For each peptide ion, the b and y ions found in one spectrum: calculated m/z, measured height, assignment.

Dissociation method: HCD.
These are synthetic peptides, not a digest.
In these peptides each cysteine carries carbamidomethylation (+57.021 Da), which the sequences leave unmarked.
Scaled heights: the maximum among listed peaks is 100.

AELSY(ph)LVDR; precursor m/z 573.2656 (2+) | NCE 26
x=175.119 y=9 = y1
x=201.087 y=62 = b2
x=290.146 y=11 = y2
x=314.171 y=13 = b3
x=389.214 y=8 = y3
x=401.203 y=3 = b4
x=416.684 y=12 = y6(2+)
x=473.226 y=100 = y7(2+)
x=502.298 y=14 = y4
x=537.747 y=3 = y8(2+)
x=644.233 y=2 = b5
x=745.328 y=25 = y5
x=757.317 y=2 = b6
x=832.360 y=86 = y6
x=856.385 y=1 = b7
x=945.444 y=62 = y7

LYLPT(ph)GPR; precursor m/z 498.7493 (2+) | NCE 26
x=277.155 y=100 = b2
x=304.134 y=12 = y5(2+)
x=329.193 y=10 = y3
x=360.676 y=25 = y6(2+)
x=390.239 y=10 = b3
x=442.207 y=1 = y7(2+)
x=510.207 y=4 = y4
x=607.260 y=55 = y5
x=720.344 y=55 = y6
x=883.407 y=14 = y7

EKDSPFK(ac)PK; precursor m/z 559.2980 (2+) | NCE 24
x=147.113 y=31 = y1
x=244.166 y=46 = y2
x=258.145 y=11 = b2
x=373.172 y=12 = b3
x=414.271 y=5 = y3
x=460.204 y=6 = b4
x=486.245 y=3 = b8(2+)
x=494.777 y=28 = y8(2+)
x=561.340 y=4 = y4
x=658.392 y=64 = y5
x=745.424 y=41 = y6
x=860.451 y=100 = y7
x=874.430 y=17 = b7